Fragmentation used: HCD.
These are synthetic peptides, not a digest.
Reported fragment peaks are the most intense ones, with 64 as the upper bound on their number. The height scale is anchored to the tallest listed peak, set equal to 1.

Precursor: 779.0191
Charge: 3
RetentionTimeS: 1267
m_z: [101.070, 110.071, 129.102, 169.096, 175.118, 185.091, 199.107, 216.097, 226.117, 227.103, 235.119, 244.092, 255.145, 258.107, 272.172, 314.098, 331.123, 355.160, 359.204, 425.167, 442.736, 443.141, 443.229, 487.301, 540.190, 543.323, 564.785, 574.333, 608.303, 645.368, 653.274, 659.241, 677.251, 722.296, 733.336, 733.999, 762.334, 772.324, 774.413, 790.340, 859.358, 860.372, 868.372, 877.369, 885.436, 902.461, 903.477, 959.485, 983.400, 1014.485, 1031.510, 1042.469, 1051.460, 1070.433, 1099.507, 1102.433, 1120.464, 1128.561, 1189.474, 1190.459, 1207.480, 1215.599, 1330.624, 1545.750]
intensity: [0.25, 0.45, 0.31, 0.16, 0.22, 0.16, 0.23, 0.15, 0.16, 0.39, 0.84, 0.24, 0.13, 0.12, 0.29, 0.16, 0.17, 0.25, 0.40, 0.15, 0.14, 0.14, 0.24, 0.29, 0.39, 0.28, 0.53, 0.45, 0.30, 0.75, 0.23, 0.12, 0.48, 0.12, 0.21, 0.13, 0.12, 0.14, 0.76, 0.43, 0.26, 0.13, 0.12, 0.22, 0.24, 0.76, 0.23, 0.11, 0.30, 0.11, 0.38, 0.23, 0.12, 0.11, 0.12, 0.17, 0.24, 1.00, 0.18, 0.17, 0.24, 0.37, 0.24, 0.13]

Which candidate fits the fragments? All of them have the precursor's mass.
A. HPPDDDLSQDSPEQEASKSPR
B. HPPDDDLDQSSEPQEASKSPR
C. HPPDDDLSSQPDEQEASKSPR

Best fit: A
Counting the matched b and y ions gives 21 for A, 18 for B and 14 for C.

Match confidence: very strong
Explained peaks: y1 at 175.12 | y2 at 272.17 | y3 at 359.20 | y4 at 487.30 | y5 at 574.33 | y6 at 645.37 | y7 at 774.41 | y8 at 902.46 | y9 at 1031.51 | y10 at 1128.56 | y10²⁺ at 564.79 | y11 at 1215.60 | y11²⁺ at 608.30 | y12 at 1330.62 | y20²⁺ at 1099.51 | y20³⁺ at 733.34 | b2 at 235.12 | b6 at 677.25 | b7 at 790.34 | b8 at 877.37 | b10 at 1120.46 | b11 at 1207.48 | y2-NH3 at 255.15 | y8-NH3 at 885.44 | y8-H2O²⁺ at 442.74 | y8-NH3²⁺ at 443.23 | y9-NH3 at 1014.49 | y19-NH3²⁺ at 1042.47 | b6-H2O at 659.24 | b7-H2O at 772.32 | b8-H2O at 859.36 | b10-H2O at 1102.43 | b11-H2O at 1189.47 | b11-NH3 at 1190.46 | internal SP at 185.09 | internal PE-CO at 199.11 | internal SQ at 216.10 | internal PE at 227.10 | internal QD at 244.09 | internal EQ at 258.11 | internal SQD at 331.12 | internal PEQ at 355.16 | internal PPDD at 425.17 | internal PDDD at 443.14 | internal PPDDD at 540.19 | internal PPDDDL at 653.27 | Q immonium at 101.07 | H immonium at 110.07